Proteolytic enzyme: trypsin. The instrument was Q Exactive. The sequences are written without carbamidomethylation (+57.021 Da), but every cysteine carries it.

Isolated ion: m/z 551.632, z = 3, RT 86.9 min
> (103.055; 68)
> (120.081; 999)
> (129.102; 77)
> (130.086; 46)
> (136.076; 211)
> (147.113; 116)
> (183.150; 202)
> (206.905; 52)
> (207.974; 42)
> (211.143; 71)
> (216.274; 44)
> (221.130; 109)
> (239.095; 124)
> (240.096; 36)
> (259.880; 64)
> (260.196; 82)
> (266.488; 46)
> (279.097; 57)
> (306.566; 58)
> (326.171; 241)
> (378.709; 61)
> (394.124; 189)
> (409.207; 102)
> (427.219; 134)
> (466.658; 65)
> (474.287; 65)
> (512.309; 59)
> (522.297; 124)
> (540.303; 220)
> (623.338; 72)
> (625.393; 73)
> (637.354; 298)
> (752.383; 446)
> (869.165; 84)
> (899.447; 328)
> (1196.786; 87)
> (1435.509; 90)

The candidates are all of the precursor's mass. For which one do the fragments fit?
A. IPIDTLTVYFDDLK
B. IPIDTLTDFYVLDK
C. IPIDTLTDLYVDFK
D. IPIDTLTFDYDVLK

The answer is IPIDTLTFDYDVLK, option D. Ion matches (b and y): 5 for A, 6 for B, 5 for C and 8 for D.

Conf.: 99%
Annotation: 120.081 -> Imm-F, 129.102 -> y1-18, 130.086 -> y1-17, 136.076 -> Imm-Y, 147.113 -> y1, 183.150 -> a2, 211.143 -> b2, 260.196 -> y2, 279.097 -> int DY, 326.171 -> int PID, 394.124 -> int DYD, 427.219 -> int PIDT, 474.287 -> y4, 512.309 -> a5, 522.297 -> b5-18, 540.303 -> b5, 637.354 -> y5, 752.383 -> y6, 899.447 -> y7